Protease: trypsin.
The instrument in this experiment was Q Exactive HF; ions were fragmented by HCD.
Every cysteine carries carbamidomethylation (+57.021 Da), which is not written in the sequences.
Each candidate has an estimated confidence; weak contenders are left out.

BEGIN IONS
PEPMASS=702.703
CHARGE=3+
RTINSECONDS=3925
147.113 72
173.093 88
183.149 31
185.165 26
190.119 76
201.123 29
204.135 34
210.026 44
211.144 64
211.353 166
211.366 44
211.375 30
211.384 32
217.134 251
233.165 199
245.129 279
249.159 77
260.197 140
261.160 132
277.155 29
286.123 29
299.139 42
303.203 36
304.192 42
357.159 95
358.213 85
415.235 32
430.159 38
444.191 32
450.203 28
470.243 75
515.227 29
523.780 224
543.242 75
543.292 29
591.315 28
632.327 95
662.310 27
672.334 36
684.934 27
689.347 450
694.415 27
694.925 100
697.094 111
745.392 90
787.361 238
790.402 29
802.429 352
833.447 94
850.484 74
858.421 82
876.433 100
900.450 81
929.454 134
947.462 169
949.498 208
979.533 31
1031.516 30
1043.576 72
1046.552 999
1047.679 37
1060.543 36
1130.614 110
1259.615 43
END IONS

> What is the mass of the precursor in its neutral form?
(m/z − 1.00728) × 3 = 2105.087 Da.

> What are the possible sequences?
FLTAASPGMAIPFLGGAEDIK
Posterior probability: 99%

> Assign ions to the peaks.
1046.552 is y10 | 689.347 is y7 | 802.429 is y8 | 245.129 is internal PF | 217.134 is internal PF-CO | 523.780 is y10++ | 949.498 is y9 | 233.165 is a2 | 947.462 is b10 | 260.197 is y2 | 929.454 is b10-H2O | 261.160 is b2 | 876.433 is b9 | 357.159 is internal PGMA | 632.327 is y6 | 745.392 is b8 | 173.093 is internal TA | 358.213 is internal IPF | 858.421 is b9-H2O | 470.243 is internal PGMAI | 147.113 is y1 | 211.144 is internal IP | 1060.543 is b11 | 415.235 is b4-H2O | 183.149 is internal IP-CO | 543.292 is internal PFLGGA | 286.123 is internal PGM | 591.315 is b6